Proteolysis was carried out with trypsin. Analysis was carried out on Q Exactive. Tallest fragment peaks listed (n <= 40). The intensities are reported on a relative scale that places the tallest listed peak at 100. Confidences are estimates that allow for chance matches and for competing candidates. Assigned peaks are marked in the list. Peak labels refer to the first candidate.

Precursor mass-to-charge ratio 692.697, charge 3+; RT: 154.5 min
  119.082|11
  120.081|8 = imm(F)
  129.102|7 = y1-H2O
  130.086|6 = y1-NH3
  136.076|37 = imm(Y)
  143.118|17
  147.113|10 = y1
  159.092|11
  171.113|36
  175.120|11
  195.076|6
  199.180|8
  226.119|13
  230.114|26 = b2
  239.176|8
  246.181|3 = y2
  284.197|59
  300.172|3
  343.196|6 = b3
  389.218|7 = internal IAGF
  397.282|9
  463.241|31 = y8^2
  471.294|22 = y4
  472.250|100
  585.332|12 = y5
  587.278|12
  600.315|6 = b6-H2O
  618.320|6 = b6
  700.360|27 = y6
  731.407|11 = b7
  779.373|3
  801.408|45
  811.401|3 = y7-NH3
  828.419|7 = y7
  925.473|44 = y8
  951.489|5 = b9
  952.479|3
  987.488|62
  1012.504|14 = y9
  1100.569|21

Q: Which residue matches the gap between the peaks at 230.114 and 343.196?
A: The gap amounts to 113.082; the matching residue is leucine or isoleucine (L/I) at residue mass 113.084.

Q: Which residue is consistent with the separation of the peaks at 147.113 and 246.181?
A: The separation is 99.068, consistent with valine (V) at residue mass 99.068.

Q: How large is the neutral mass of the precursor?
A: 2075.069 Da, which is the difference m/z − 1.00728 multiplied by 3.

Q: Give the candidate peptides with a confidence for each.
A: TQIAGFLYGLSPQDNPQVK
Assignment confidence: near certain, 99%
Alternative assignments: none
Probable co-eluting peptide: AVILWTLDPAER, charge 2, m/z 692.39; its peaks: 171.11 (b2); 175.12 (y1); 284.20 (b3); 397.28 (b4); 472.25 (y4); 587.28 (y5); 801.41 (y7); 987.49 (y8); 1100.57 (y9)